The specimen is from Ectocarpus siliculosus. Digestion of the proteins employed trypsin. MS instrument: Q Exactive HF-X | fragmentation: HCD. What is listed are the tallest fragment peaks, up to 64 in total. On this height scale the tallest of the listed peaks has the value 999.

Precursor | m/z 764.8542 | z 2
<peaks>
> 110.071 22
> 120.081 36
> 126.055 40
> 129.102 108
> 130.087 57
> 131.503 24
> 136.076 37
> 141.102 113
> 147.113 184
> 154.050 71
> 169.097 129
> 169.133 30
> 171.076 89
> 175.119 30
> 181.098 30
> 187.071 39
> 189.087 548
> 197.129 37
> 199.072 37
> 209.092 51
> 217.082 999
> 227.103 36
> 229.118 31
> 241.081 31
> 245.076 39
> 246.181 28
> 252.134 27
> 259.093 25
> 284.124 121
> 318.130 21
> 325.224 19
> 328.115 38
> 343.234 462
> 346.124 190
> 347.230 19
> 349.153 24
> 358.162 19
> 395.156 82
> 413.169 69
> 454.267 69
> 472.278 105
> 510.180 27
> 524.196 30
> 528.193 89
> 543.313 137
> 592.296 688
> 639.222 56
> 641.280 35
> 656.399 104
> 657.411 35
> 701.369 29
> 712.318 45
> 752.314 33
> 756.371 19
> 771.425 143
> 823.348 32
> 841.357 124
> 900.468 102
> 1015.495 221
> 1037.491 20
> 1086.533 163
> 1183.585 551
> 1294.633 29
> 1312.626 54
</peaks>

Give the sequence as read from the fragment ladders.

The precursor is at m/z 764.8542, its charge is 2+, and its neutral mass is 1527.694 Da.

From the C-terminus, the y series, with water plus one proton (19.018) as its origin:
y1 147.113: +128.095 = K
y2 246.181: +99.068 = V
y3 343.234: +97.053 = P
y4 472.278: +129.044 = E
y5 543.313: +71.035 = A
y6 656.399: +113.086 = L/I
y7 771.425: +115.026 = D
y8 900.468: +129.043 = E
y9 1015.495: +115.027 = D
y10 1086.533: +71.038 = A
y11 1183.585: +97.052 = P
y12 1312.626: +129.041 = E
From the last y ion to the intact peptide (MH+): 216.08 = a mass that would fit D + T, or E + S

Here is the b series, read from the N-terminus and starting from a proton (1.007):
b2 217.082: +216.075 = a mass that would fit D + T, or E + S
b3 346.124: +129.042 = E

The steps fix [216.075 Da]EPADEDLAEPVK, where a mass stands for residues that they leave open. L stands for leucine or isoleucine, which have the same mass.

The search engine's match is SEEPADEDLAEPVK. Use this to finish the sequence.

SE accounts for the 216.075 gap (calc. 216.075).
Peptide mass: 1527.694 Da (calculated).

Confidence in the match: high
Matched peaks:
ion	m/z
y1-H2O	129.102
y1-NH3	130.087
PA-CO internal	141.102
y1	147.113
PA internal	169.097
PV-CO internal	169.133
AD internal	187.071
a2	189.087
PV internal	197.129
b2-H2O	199.072
EP-H2O internal	209.092
b2	217.082
EP internal	227.103
DL internal	229.118
EE-H2O internal	241.081
DE internal	245.076
y2	246.181
EE internal	259.093
PAD internal	284.124
a3	318.130
y3-H2O	325.224
b3-H2O	328.115
y3	343.234
b3	346.124
EDL internal	358.162
EPAD internal	413.169
y4-H2O	454.267
y4	472.278
PADED internal	528.193
y5	543.313
y11 2+	592.296
PADEDL internal	641.280
y6	656.399
y7	771.425
y8	900.468
y9	1015.495
y10	1086.533
y11	1183.585
y12	1312.626